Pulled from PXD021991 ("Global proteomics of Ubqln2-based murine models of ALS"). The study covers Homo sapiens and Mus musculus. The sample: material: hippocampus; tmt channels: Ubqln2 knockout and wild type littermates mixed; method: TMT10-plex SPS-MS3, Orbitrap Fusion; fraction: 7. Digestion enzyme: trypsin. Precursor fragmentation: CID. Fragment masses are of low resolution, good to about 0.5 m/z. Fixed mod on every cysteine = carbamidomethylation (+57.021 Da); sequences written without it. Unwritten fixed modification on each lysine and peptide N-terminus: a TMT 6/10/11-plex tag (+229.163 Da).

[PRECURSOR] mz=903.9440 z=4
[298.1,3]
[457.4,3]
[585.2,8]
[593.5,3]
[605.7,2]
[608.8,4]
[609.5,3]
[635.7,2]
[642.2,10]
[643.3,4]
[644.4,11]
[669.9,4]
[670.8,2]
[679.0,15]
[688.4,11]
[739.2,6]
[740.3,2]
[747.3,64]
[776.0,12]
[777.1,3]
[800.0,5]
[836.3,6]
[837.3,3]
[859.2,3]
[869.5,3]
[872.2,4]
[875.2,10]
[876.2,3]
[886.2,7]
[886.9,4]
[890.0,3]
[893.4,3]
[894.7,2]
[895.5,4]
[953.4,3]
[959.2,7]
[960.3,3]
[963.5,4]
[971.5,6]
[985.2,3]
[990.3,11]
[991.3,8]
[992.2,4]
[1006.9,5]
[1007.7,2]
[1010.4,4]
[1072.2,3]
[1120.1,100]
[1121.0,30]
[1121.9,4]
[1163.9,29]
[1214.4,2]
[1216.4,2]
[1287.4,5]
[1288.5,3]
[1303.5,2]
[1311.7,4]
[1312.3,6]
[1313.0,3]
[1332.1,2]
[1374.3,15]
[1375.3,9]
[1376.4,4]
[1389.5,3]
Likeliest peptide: QVQGPPPGPEASPEAQPAQGVMEHAGQGDCK (0.99)
Chemical formula: C147[13C]8H244N42[15N]2O51S2
Monoisotopic mass: 3611.7503 Da
Backbone bonds with an ion: 10 of 30
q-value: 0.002
Protein: Biotin--protein ligase (Hlcs, Q920N2)
Organism: Mus musculus
Fragment assignments: 585.2 is b3+ | 642.2 is b4+ | 643.3 is b4+ M+1 | 644.4 is b11++ | 739.2 is b5+ | 740.3 is b5+ M+1 | 747.3 is y19+++ | 776.0 is y20+++ | 875.2 is y6-H2O+ or y23+++ | 893.4 is y6+ | 971.5 is y16++ | 990.3 is b8+ | 991.3 is b8+ M+1 | 1006.9 is y17++ | 1120.1 is y19++ | 1163.9 is y20++ | 1216.4 is b10+ | 1287.4 is b11+ | 1288.5 is b11+ M+1 | 1374.3 is b12+ | 1375.3 is b12+ M+1